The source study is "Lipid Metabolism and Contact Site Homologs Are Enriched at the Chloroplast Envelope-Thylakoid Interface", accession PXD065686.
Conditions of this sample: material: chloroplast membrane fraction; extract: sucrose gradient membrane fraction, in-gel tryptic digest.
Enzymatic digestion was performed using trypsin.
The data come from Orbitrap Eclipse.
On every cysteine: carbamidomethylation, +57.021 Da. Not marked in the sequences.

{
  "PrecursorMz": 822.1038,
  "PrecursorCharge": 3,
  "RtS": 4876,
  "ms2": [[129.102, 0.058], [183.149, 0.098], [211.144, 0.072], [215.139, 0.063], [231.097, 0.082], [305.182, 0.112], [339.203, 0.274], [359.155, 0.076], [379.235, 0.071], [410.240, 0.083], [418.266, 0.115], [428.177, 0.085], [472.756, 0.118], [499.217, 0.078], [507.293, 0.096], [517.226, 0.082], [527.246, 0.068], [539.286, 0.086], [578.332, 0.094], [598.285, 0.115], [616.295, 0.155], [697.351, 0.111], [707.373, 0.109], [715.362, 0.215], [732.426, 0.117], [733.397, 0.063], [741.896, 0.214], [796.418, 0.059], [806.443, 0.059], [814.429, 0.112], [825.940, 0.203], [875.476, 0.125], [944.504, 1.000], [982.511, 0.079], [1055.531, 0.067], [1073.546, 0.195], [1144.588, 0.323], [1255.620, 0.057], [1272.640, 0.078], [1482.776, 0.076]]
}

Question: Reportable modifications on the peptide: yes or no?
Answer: Modified: yes (deamidation on Q15).

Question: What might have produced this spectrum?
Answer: TEQSAVVVPAPLQAQ[Deamidated]PDSQVLSAK
P(correct): 0.99

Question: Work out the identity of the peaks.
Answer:
- 129.102: y1-H2O
- 183.149: int(PL-CO)
- 211.144: int(PL)
- 231.097: b2
- 305.182: y3
- 339.203: int(PLQ)
- 359.155: b3
- 379.235: int(PAPL)
- 410.240: int(APLQ)
- 418.266: y4
- 428.177: b4-H2O
- 472.756: y9^2
- 499.217: b5-H2O
- 507.293: int(PAPLQ)
- 517.226: b5
- 527.246: int(PDSQV)
- 539.286: int(PLQAQ[Deamidated])
- 578.332: int(PAPLQA)
- 598.285: b6-H2O
- 616.295: b6
- 697.351: b7-H2O
- 715.362: b7
- 732.426: y7
- 741.896: y14^2
- 796.418: b8-H2O
- 814.429: b8
- 825.940: y16^2
- 875.476: y17^2
- 944.504: y9
- 1055.531: y10-H2O
- 1073.546: y10
- 1144.588: y11
- 1255.620: y12-NH3
- 1272.640: y12
- 1482.776: y14

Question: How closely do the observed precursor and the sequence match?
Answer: The error is +1.6 ppm, given a calculated m/z of 822.1025.